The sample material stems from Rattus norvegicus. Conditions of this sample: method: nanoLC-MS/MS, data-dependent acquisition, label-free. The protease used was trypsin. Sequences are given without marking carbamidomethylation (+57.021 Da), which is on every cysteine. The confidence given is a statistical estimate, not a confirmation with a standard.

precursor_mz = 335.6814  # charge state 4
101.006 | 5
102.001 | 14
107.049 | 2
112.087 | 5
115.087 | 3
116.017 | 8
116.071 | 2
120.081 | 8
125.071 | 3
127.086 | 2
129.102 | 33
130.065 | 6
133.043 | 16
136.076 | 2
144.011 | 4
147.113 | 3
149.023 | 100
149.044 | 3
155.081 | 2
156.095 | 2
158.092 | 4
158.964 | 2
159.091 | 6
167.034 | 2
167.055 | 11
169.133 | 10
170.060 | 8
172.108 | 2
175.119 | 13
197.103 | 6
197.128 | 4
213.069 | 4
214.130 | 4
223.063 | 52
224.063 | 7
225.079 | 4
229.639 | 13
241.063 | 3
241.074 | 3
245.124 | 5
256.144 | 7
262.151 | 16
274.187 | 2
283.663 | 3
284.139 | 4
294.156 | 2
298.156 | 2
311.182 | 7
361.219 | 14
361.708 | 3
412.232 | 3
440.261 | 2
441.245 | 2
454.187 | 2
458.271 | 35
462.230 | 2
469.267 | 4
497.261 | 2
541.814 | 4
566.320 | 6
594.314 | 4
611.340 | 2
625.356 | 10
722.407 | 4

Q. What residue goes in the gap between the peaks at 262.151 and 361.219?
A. The gap amounts to 99.068; the matching residue is valine (V) at residue mass 99.068.

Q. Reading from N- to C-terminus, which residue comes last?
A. Residue: arginine (R).

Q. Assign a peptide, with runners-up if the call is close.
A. CPGRPWKPVSR
Probability correct: 0.99

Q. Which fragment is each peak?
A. 112.087 is imm R-17; 133.043 is a1; 158.092 is y1-17; 159.091 is imm W; 172.108 is y3-18^2+; 175.119 is y1; 229.639 is y4^2+; 245.124 is y2-17; 262.151 is y2; 311.182 is PGR internal; 361.219 is y3; 412.232 is PWK internal; 440.261 is y4-18; 441.245 is y4-17; 454.187 is b4-17; 458.271 is y4; 497.261 is GRPW internal; 541.814 is y9^2+; 594.314 is PGRPW internal; 722.407 is PGRPWK internal